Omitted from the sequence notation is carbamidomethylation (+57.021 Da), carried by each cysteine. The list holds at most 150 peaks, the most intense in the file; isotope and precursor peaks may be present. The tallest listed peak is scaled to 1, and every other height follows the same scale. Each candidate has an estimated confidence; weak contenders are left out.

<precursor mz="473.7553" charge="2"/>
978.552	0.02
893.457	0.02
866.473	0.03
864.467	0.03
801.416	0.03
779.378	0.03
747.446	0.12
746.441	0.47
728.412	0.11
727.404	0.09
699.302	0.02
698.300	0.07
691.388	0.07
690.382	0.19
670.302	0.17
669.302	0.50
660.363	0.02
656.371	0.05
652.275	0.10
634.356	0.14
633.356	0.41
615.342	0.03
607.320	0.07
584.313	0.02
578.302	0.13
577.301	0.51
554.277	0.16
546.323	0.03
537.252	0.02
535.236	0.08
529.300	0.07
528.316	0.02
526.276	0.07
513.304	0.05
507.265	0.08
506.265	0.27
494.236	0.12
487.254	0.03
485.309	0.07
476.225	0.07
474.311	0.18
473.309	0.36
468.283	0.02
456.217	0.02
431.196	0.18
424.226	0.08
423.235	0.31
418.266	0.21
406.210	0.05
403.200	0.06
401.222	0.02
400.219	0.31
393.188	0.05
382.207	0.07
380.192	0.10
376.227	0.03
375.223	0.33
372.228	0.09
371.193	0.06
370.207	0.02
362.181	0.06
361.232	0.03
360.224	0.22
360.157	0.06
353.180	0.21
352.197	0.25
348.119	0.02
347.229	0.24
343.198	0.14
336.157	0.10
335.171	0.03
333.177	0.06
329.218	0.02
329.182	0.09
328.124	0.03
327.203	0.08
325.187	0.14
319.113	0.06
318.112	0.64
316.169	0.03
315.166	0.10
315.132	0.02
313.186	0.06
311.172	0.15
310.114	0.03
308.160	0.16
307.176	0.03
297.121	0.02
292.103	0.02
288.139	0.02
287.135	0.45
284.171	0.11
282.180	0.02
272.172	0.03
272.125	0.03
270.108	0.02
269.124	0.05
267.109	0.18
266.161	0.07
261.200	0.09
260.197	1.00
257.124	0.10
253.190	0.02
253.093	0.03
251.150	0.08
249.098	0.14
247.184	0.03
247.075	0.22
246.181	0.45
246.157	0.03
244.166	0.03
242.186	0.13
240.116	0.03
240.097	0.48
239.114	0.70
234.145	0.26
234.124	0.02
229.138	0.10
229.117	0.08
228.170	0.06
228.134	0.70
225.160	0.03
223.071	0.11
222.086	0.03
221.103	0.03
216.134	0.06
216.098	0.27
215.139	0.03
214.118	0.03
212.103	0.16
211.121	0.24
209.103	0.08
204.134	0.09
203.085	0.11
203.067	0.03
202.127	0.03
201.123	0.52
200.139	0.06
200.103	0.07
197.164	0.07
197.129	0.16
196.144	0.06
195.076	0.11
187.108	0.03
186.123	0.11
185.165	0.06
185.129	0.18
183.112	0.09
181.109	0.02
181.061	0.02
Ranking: {"QQIAMDLK": "99%"}
Modified residues: none
Chemical formula: C40H71N11O13S
Monoisotopic mass: 945.4954 Da
Matched intensity: 36%
Bonds covered: 5 of 7
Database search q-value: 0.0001
Protein match: Uncharacterized protein (LMXM_14_1430, E9APZ1)
Protein's organism: Leishmania mexicana
Order not fixed by the main ion series: L7-K8
Fragment ions:
239.114  b2-H2O
240.097  b2-NH3
240.116  b2-H2O isotope
242.186  y2-H2O
257.124  b2
260.197  y2
261.200  y2 isotope
313.186  internal-QIA
316.169  internal-IAM
318.112  internal-AMD
319.113  internal-AMD isotope
352.197  b3-H2O
353.180  b3-NH3
360.157  internal-MDL
370.207  b3
375.223  y3
376.227  y3 isotope
423.235  b4-H2O
431.196  internal-IAMD
506.265  y4
507.265  y4 isotope
554.277  b5-H2O
577.301  y5
578.302  y5 isotope
669.302  b6-H2O
670.302  b6-H2O isotope
690.382  y6
691.388  y6 isotope
801.416  y7-NH3

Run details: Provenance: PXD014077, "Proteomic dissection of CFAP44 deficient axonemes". Taxon: Leishmania mexicana MHOM/GT/2001/U1103. Conditions of this sample: strain: MHOM/GT/2001/U1103 Cas9 T7; material: flagellar skeletons (axonemes) of promastigotes; genotype: parental (Cas9 T7); extract: detergent- and salt-insoluble flagellar skeleton fraction. Enzymatic digestion was performed using trypsin. Instrument: Q Exactive, HCD.